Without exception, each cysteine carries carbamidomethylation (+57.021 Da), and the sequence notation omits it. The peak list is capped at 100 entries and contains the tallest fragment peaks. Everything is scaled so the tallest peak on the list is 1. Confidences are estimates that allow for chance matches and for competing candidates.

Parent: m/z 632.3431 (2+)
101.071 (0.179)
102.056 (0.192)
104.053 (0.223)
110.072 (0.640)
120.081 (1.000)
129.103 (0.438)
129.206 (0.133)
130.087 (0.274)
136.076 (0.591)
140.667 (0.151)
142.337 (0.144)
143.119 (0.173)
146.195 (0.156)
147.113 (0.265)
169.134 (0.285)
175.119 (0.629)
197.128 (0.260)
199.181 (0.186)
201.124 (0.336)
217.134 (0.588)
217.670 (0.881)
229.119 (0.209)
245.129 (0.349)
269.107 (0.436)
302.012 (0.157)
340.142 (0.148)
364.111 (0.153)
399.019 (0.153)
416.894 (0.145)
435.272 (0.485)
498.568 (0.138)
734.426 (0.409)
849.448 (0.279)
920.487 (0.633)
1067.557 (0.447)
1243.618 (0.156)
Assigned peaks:
175.119: y1
435.272: y3
734.426: y6
849.448: y7
920.487: y8
1067.557: y9
197.128: b2
169.134: a2
120.081: immonium F
Ranking:
1. VPFADALDLFR [99%]
Theoretical neutral mass: 1262.6659 Da | Mass error: +4.5 ppm | Matched intensity: 37% | Bonds covered: 6 of 10 | Source protein: DNA primase large subunit (Prim2, P33610) | Species: Mus musculus | Residues whose order the peaks leave open: V1-P2, A6-D8, L9-F10

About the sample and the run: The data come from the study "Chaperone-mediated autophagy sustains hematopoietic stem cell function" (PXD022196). Organism of origin: Mus musculus. Recorded for this sample: material: LSK cells (Lin- Sca-1+ c-Kit+ hematopoietic stem and progenitor cells); method: GeLC-MS/MS, Q Exactive HF, positive ion mode; fraction: gel band 04. Digested with trypsin.